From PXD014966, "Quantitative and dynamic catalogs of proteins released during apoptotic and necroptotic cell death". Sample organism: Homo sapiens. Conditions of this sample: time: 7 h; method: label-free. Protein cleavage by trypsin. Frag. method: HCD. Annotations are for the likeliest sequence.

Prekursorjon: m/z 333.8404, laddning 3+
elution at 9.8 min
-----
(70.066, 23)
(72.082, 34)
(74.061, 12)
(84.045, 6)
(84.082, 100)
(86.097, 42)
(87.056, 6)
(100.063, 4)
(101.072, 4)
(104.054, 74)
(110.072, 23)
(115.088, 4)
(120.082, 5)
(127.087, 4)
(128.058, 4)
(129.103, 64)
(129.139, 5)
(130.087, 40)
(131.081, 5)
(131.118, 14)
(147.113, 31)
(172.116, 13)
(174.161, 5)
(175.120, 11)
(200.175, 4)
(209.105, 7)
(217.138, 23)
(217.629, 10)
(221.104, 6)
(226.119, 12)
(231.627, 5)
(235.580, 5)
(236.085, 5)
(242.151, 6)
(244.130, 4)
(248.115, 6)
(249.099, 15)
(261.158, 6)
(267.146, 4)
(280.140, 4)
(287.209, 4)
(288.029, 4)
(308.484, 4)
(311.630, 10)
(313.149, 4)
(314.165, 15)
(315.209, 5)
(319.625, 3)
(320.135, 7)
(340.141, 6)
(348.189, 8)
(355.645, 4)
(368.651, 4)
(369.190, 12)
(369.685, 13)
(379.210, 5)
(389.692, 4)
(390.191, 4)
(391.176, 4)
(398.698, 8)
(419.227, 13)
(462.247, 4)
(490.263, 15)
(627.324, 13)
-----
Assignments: 74.061 (y1++); 84.045 (Imm-Q-NH3); 84.082 (Imm-K-NH3); 86.097 (Imm-L/I); 87.056 (Imm-N); 101.072 (Imm-Q); 104.054 (Imm-M); 110.072 (Imm-H); 129.103 (y1-H2O); 130.087 (y1-NH3); 131.081 (y2++); 147.113 (y1); 209.105 (int HA); 217.138 (a2); 242.151 (int LQ); 244.130 (y2-NH3); 261.158 (y2); 280.140 (int HAA); 314.165 (y6++); 348.189 (y3); 369.190 (y7-H2O++); 369.685 (y7-NH3++); 379.210 (int LQH); 419.227 (y4); 490.263 (y5); 627.324 (y6)
Best match: MLQHAASNK 99%
Formula: C41H70N14O13S; Precursor error: +2.6 ppm; Explained intensity: 67%; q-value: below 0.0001; Measured neutral mass: 998.499 Da; Residues whose order the peaks leave open: M1-Q3